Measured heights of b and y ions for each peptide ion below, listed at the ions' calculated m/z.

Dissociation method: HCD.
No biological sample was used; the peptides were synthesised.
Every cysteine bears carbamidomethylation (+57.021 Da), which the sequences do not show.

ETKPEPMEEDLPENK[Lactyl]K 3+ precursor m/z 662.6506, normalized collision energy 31
• 687.367 — 1000 [y5]
• 147.113 — 487 [y1]
• 344.187 — 424 [y5^2+]
• 461.272 — 347 [y3]
• 1186.493 — 127 [b10]
• 400.729 — 101 [y6^2+]
• 915.478 — 97 [y7]
• 590.314 — 85 [y4]
• 800.451 — 75 [y6]
• 407.194 — 73 [b7^2+]
• 347.229 — 52 [y2]
• 231.098 — 47 [b2]
• 813.381 — 41 [b7]
• 1044.521 — 39 [y8]
• 1173.563 — 34 [y9]
• 585.288 — 34 [b5]
• 942.424 — 17 [b8]
• 536.237 — 16 [b9^2+]
• 650.292 — 13 [b11^2+]
• 1304.604 — 13 [y10]
• 1299.577 — 12 [b11]
• 587.285 — 9 [y9^2+]
• 456.245 — 4 [b4]
• 765.853 — 4 [y12^2+]

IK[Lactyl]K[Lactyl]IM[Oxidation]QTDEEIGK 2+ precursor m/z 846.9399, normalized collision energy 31
• 514.324 — 1000 [b3]
• 314.207 — 990 [b2]
• 204.134 — 511 [y2]
• 147.113 — 468 [y1]
• 1066.472 — 383 [y9]
• 1379.672 — 383 [y11]
• 1179.556 — 341 [y10]
• 446.261 — 280 [y4]
• 690.330 — 265 [y6]
• 690.340 — 265 [y11^2+]
• 317.218 — 255 [y3]
• 791.378 — 251 [y7]
• 790.398 — 248 [y12^2+]
• 575.304 — 247 [y5]
• 774.443 — 80 [b5]
• 460.222 — 72 [y8^2+]
• 502.278 — 44 [b7^2+]
• 559.792 — 36 [b8^2+]
• 1546.767 — 35 [b12]
• 1376.661 — 18 [b10]
• 627.408 — 15 [b4]
• 902.502 — 7 [b6]

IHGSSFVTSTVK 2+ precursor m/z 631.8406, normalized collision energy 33
• 1012.531 — 1000 [y10]
• 575.299 — 880 [y11^2+]
• 251.150 — 650 [b2]
• 147.113 — 166 [y1]
• 955.509 — 120 [y9]
• 535.309 — 92 [y5]
• 868.477 — 89 [y8]
• 246.181 — 83 [y2]
• 434.261 — 68 [y4]
• 308.172 — 62 [b3]
• 728.373 — 61 [b7]
• 347.229 — 46 [y3]
• 634.377 — 40 [y6]
• 629.304 — 33 [b6]

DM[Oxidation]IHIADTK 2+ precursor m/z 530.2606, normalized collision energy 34
• 248.160 — 1000 [y2]
• 147.113 — 926 [y1]
• 913.408 — 311 [b8]
• 263.070 — 245 [b2]
• 812.361 — 233 [b7]
• 684.367 — 212 [y6]
• 513.213 — 152 [b4]
• 434.225 — 140 [y4]
• 363.187 — 129 [y3]
• 547.309 — 99 [y5]
• 626.297 — 88 [b5]
• 797.452 — 74 [y7]
• 342.687 — 67 [y6^2+]
• 376.154 — 40 [b3]
• 457.208 — 40 [b8^2+]
• 399.229 — 33 [y7^2+]

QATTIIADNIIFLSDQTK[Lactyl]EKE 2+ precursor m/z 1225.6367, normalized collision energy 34
• 1036.479 — 1000 [y8]
• 1296.632 — 722 [y10]
• 1409.716 — 590 [y11]
• 1149.563 — 522 [y9]
• 706.362 — 466 [y5]
• 402.198 — 417 [b4]
• 276.155 — 407 [y2]
• 834.420 — 396 [y6]
• 605.314 — 375 [y4]
• 200.103 — 366 [b2]
• 515.282 — 283 [b5]
• 1822.907 — 243 [y15]
• 301.151 — 227 [b3]
• 949.447 — 186 [y7]

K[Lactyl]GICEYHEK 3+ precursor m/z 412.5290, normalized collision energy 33
• 258.145 — 1000 [b2]
• 413.214 — 867 [y3]
• 371.229 — 854 [b3]
• 576.278 — 471 [y4]
• 147.113 — 386 [y1]
• 705.320 — 331 [y5]
• 276.155 — 279 [y2]
• 207.111 — 105 [y3^2+]
• 288.642 — 103 [y4^2+]
• 518.232 — 64 [y8^2+]

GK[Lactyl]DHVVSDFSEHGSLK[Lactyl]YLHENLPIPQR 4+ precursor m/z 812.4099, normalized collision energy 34
• 610.367 — 1000 [y5]
• 966.537 — 430 [y8]
• 837.494 — 377 [y7]
• 400.230 — 349 [y3]
• 1103.596 — 273 [y9]
• 609.299 — 254 [b5]
• 842.063 — 233 [b21^3+]
• 919.002 — 224 [y15^2+]
• 934.445 — 209 [b16^2+]
• 880.114 — 197 [y22^3+]
• 510.231 — 185 [b4]
• 910.427 — 179 [b8]
• 1273.570 — 178 [b11]
• 175.119 — 170 [y1]
• 1015.976 — 167 [b17^2+]
• 708.367 — 159 [b6]
• 552.301 — 159 [y9^2+]
• 723.451 — 142 [y6]
• 658.690 — 137 [y16^3+]
• 1072.518 — 137 [b18^2+]
• 987.531 — 132 [y16^2+]
• 804.049 — 122 [b20^3+]
• 879.758 — 103 [b22^3+]
• 777.845 — 100 [b14^2+]
• 1216.680 — 87 [y10]
• 705.818 — 84 [b12^2+]
• 779.738 — 75 [y19^3+]
• 1057.495 — 75 [b9]
• 834.387 — 70 [b15^2+]
• 890.491 — 64 [y14^2+]
• 258.145 — 63 [b2]
• 373.172 — 61 [b3]
• 1379.743 — 60 [y11]
• 761.034 — 59 [b19^3+]
• 847.091 — 55 [y21^3+]
• 913.136 — 51 [y23^3+]
• 790.433 — 49 [y12^2+]
• 1144.527 — 49 [b10]
• 734.329 — 44 [b13^2+]
• 795.400 — 42 [b7]
• 690.375 — 39 [y11^2+]
• 1270.132 — 38 [y21^2+]
• 513.314 — 37 [y4]
• 1319.667 — 35 [y22^2+]
• 730.715 — 35 [y18^3+]
• 1410.628 — 27 [b12]
• 608.844 — 25 [y10^2+]
• 1536.757 — 23 [b26^2+]
• 997.165 — 23 [y25^3+]
• 1095.569 — 22 [y18^2+]
• 958.823 — 20 [y24^3+]
• 1579.859 — 18 [y12]
• 1226.616 — 17 [y20^2+]
• 455.717 — 17 [b8^2+]
• 912.108 — 17 [b23^3+]
• 305.687 — 16 [y5^2+]
• 398.203 — 13 [b7^2+]
• 303.178 — 12 [y2]

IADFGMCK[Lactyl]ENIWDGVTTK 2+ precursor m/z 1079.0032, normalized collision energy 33
• 505.298 — 1000 [y5]
• 806.404 — 917 [y7]
• 300.155 — 751 [b3]
• 349.208 — 638 [y3]
• 1033.531 — 497 [y9]
• 1162.574 — 464 [y10]
• 620.325 — 464 [y6]
• 248.160 — 339 [y2]
• 147.113 — 337 [y1]
• 1362.690 — 260 [y11]
• 185.128 — 214 [b2]
• 919.488 — 197 [y8]
• 504.245 — 115 [b5]
• 1710.783 — 104 [y14]
• 447.224 — 95 [b4]